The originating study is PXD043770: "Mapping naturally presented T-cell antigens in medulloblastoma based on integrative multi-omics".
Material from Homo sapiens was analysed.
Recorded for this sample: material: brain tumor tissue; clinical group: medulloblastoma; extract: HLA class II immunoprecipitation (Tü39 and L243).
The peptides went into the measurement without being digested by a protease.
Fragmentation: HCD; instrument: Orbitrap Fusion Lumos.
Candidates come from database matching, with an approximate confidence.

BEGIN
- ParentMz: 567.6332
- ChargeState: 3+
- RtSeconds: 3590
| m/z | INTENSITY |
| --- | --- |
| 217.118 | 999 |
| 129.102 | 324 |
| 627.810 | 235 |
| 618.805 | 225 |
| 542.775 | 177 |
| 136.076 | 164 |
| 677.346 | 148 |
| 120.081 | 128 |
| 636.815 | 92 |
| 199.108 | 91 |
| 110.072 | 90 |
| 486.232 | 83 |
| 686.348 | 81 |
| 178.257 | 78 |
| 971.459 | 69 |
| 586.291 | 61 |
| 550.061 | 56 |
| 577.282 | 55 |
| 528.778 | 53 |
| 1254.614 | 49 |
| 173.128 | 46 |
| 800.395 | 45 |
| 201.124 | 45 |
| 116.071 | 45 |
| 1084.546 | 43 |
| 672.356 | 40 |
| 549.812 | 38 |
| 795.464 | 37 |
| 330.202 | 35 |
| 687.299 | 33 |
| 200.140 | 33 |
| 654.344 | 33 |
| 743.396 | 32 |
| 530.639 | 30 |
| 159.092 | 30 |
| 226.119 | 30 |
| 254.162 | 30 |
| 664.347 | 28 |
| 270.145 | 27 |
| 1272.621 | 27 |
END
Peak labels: 110.072 imm(H); 136.076 imm(Y); 173.128 int LS-CO; 199.108 y2-H2O; 201.124 int LS; 217.118 y2; 330.202 y3; 486.232 b8++; 542.775 b9++; 577.282 b10-H2O++; 586.291 b10++; 627.810 b11-H2O++; 636.815 b11++; 677.346 b12-H2O++; 686.348 b12++; 800.395 b6; 971.459 b8; 1084.546 b9; 1254.614 b11-H2O; 1272.621 b11
Putative IDs:
* KEHEYLGNLSTVLPT - almost certain
Mass error: -0.2 ppm; Share of listed intensity explained: 66%; Source protein: Reticulon-4 (RTN4, Q9NQC3); Protein positions: 247-261; Precursor neutral mass: 1699.878 Da